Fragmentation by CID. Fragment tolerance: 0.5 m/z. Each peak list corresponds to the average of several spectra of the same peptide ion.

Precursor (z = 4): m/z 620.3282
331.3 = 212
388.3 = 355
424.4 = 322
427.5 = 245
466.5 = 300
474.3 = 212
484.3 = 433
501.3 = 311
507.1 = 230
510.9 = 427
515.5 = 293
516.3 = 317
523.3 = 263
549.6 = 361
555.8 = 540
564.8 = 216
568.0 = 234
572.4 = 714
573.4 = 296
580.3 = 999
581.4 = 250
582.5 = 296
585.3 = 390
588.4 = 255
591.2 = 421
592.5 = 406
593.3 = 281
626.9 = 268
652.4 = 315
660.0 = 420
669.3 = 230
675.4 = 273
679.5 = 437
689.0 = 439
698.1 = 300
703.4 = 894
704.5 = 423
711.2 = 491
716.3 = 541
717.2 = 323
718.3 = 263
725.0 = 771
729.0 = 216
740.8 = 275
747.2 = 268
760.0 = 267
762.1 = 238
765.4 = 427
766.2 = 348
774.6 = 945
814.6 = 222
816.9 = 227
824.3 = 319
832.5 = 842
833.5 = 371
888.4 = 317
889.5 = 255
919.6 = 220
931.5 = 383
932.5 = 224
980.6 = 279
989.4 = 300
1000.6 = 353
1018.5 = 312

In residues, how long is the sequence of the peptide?
It has 24 residues.

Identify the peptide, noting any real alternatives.
1. EETLAQHGAVSEPVVVEMAIGALK [99%]

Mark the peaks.
331.3 [y3]; 388.3 [y4]; 501.3 [y5]; 572.4 [y6]; 703.4 [y7]; 832.5 [y8]; 931.5 [y9]; 626.9 [b12^2+]; 675.4 [b13^2+]; 725.0 [b14^2+]; 774.6 [b15^2+]; 888.4 [b17^2+]; 989.4 [b19^2+]; 1018.5 [b10-H2O]; 980.6 [b19-H2O^2+]; 573.4 [y6 iso1]; 704.5 [y7 iso1]; 833.5 [y8 iso1]; 932.5 [y9 iso1]

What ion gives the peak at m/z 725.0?
The signal at m/z 725.0 corresponds to b14^2+, namely the first 14 residues (EETLAQHGAVSEPV), charge 2+.

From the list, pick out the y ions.
y3, y4, y5, y6, y7, y8 and y9.

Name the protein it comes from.
Nicotinamide-nucleotide amidohydrolase PncC (pncC, P0A6G3), residues 69 to 92.

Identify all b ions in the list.
b12, b13, b14, b15, b17 and b19.